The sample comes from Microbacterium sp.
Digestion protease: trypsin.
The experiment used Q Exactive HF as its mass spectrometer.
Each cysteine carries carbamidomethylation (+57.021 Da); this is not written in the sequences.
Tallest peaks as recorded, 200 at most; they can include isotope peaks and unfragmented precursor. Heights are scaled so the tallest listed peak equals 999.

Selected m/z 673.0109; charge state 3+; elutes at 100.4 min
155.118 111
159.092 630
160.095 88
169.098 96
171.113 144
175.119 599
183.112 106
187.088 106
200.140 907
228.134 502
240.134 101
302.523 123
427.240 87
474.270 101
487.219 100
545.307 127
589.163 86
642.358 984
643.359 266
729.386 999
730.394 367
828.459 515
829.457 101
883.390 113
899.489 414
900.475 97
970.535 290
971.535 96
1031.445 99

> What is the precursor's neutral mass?
2016.011 Da. Working: subtract the proton mass 1.00728 from the m/z, then multiply by 3.

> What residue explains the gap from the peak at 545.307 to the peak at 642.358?
A difference of 97.051 is observed; it matches proline (P), residue mass 97.053.

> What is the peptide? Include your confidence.
NLGSDGGLWFAAVSPAAVER
Chance of being right: 98%

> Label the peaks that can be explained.
imm. W 159.09, imm. W isotope 160.10, int. PA 169.10, int. LG 171.11, y_1 175.12, a_2 200.14, b_2 228.13, int. PAA 240.13, y_4 474.27, b_5 487.22, y_5 545.31, y_6 642.36, y_6 isotope 643.36, y_7 729.39, y_7 isotope 730.39, y_8 828.46, y_8 isotope 829.46, b_9-NH3 883.39, y_9 899.49, y_10 970.54, y_10 isotope 971.54